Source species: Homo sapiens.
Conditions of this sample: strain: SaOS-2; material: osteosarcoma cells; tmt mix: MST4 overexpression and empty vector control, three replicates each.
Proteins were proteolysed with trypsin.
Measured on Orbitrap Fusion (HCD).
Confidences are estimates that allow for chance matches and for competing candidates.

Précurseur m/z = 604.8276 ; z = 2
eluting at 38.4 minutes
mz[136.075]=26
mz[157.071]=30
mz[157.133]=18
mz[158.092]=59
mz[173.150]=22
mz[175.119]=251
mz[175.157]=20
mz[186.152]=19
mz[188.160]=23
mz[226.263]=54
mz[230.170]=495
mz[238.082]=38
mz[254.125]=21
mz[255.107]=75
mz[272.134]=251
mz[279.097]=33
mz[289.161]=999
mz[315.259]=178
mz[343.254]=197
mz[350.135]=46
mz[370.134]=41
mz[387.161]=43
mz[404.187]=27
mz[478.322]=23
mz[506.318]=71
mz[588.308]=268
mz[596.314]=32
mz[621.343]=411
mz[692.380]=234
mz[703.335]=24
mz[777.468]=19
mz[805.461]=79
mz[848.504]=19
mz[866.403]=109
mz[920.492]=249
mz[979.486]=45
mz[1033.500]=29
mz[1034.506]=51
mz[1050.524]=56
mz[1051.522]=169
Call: [TMT6plex]-IYDALDNR [almost certain, 99%]
Modifications: a TMT 6/10/11-plex tag on the N-terminus
Intensity explained: 85%
Bonds covered: 7 of 7
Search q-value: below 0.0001
From protein: Cell division cycle protein 16 homolog (CDC16, Q13042)
Protein's organism: Homo sapiens
Order taken from the database: none
Labelled peaks:
immonium Y 136.08
y1-NH3 158.09
y1 175.12
tag ion 230.17
y2-NH3 272.13
int. YD 279.10
y2 289.16
a1 315.26
b1 343.25
int. YDA 350.14
y3-NH3 387.16
y3 404.19
a2 478.32
b2 506.32
y5 588.31
p-NH3²⁺ 596.31
b3 621.34
b4 692.38
y6 703.34
a5 777.47
b5 805.46
y7 866.40
b6 920.49